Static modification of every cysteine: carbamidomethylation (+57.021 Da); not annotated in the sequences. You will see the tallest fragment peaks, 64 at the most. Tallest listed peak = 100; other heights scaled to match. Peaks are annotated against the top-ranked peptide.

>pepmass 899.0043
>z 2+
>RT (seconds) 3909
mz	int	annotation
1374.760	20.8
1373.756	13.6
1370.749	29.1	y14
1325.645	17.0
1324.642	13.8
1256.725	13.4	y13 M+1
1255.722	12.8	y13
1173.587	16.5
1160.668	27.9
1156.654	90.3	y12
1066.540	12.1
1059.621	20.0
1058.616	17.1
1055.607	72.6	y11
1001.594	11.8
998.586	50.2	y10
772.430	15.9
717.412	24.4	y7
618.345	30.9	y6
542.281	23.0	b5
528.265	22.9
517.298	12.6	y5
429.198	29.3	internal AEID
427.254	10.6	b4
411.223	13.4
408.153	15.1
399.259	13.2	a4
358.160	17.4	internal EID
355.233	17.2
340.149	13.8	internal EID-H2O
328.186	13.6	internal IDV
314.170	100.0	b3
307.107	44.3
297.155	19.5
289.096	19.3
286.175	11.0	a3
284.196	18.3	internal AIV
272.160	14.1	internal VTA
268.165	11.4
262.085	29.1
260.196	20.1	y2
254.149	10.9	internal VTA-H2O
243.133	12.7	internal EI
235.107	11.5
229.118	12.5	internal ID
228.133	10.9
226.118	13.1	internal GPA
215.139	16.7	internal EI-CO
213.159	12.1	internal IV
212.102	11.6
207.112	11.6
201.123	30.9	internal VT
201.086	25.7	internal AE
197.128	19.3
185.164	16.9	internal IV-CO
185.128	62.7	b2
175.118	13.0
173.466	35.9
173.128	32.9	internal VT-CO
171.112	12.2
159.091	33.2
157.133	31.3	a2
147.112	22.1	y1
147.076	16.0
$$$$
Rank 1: IAEIDVTGPAIVTAADLK
P(correct): 0.99
Mods: none | Molecular formula: C80H137N19O27 | Error: +0.5 ppm | Intensity explained: 62% | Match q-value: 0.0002

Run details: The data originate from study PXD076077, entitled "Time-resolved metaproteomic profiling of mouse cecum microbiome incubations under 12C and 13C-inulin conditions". Cleaved with trypsin. Acquired on Orbitrap Fusion with HCD.